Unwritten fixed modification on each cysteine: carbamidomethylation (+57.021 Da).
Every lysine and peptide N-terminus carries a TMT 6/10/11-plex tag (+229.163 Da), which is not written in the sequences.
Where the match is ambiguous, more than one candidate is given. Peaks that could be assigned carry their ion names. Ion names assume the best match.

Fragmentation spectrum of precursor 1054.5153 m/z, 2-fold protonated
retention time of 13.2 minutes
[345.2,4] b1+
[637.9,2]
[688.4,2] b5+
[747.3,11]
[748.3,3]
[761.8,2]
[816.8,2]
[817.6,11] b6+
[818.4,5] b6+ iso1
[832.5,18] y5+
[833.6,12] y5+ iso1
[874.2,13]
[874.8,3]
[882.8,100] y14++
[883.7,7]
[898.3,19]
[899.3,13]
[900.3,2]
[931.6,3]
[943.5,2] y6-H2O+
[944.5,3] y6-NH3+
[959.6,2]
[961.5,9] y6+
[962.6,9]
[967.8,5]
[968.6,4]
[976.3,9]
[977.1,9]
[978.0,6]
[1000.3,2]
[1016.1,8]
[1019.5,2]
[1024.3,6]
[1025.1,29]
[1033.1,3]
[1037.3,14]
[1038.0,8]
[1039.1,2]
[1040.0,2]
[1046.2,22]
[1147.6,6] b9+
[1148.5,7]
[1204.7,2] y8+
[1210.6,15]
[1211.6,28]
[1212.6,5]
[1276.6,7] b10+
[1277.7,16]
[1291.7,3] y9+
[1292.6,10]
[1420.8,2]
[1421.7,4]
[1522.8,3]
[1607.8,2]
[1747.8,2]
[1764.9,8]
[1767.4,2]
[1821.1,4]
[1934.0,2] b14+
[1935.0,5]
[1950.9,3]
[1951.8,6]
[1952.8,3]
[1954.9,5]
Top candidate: DGGQTESNEEGKENR - very high, 99%
Mods: only the fixed ones
Elemental formula: C78[13C]8H140N24[15N]2O35
Calculated mass: 2107.0183 Da
Precursor mass error: -1.1 ppm
Share of listed intensity explained: 34%
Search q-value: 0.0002
Species: Homo sapiens
Measured neutral mass: 2107.016 Da
Order not shown by the fragments: G2-T5, N8-E9, G11-N14

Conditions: The biological source of the sample is Homo sapiens. Digestion was done with trypsin. The mass spectrometer used was Orbitrap Fusion Lumos, with CID as the fragmentation method. Fragment m/z values are accurate only to about 0.5.